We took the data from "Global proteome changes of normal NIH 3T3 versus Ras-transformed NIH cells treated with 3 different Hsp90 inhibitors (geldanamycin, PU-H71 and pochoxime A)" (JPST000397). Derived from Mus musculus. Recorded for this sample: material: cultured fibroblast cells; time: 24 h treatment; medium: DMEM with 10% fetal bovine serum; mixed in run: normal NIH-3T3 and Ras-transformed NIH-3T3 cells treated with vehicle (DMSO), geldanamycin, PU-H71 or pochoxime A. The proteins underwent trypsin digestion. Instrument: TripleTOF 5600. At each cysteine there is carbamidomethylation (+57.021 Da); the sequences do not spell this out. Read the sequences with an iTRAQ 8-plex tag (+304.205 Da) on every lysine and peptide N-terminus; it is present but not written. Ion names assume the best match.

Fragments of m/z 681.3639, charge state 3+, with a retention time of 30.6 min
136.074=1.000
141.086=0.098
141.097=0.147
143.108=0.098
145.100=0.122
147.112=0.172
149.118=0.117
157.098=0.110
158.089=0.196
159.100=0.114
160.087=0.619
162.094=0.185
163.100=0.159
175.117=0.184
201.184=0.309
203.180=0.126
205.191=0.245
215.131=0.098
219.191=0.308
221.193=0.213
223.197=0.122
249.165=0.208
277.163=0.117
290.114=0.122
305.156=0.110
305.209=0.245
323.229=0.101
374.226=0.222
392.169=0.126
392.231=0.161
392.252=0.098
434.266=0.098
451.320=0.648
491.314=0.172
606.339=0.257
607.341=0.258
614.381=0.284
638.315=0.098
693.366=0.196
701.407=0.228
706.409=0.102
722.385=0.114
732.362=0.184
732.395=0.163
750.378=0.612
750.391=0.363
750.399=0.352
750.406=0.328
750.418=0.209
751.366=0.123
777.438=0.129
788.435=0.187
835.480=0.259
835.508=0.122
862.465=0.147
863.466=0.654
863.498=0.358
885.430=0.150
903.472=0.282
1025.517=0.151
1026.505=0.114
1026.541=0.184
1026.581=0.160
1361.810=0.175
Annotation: 451.32 (y1), 614.38 (y2), 701.41 (y3), 788.44 (y4), 903.47 (y5), 392.25 (b1), 491.31 (b2), 606.34 (b3), 693.37 (b4), 750.39 (b5), 863.47 (b6), 1026.54 (b7), 732.40 (b5-H2O), 835.48 (a6), 136.07 (Imm-Y)
Putative peptide: SVDSGIYLDSSYK [99%]
Theoretical neutral mass: 2041.0829 Da
Intensity explained: 35%
Bond coverage: 12 of 12
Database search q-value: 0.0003
Species: Mus musculus
Precursor neutral mass: 2041.070 Da
Residues whose order the peaks leave open: none